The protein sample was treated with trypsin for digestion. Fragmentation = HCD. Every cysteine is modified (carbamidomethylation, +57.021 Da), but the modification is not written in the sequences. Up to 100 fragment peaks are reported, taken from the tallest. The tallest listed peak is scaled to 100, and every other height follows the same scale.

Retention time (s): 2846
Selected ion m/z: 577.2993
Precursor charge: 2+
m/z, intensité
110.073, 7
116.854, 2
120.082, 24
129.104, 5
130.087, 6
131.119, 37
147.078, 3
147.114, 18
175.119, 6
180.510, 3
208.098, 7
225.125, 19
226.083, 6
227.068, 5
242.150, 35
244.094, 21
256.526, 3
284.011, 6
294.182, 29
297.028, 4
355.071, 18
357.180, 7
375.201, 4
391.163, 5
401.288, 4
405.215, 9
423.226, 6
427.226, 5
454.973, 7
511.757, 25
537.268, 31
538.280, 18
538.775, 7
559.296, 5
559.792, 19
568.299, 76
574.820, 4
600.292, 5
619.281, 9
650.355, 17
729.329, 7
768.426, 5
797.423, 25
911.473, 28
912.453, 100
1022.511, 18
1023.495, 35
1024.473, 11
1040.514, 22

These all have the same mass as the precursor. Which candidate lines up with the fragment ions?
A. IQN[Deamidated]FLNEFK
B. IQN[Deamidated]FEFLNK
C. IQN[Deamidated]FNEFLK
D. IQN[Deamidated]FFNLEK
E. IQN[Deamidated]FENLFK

Answer: A

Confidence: 0.99
Explained peaks:
mz,ion
120.082,immonium F
129.104,y1-18
130.087,y1-17
147.114,y1
225.125,b2-17
242.150,b2
244.094,internal-QN[Deamidated]
294.182,y2
357.180,b3
391.163,internal-QN[Deamidated]F
405.215,y3-18
423.226,y3
511.757,y8-18(2+)
537.268,y4
568.299,precursor-18(2+)
650.355,y5
797.423,y6
912.453,y7
1040.514,y8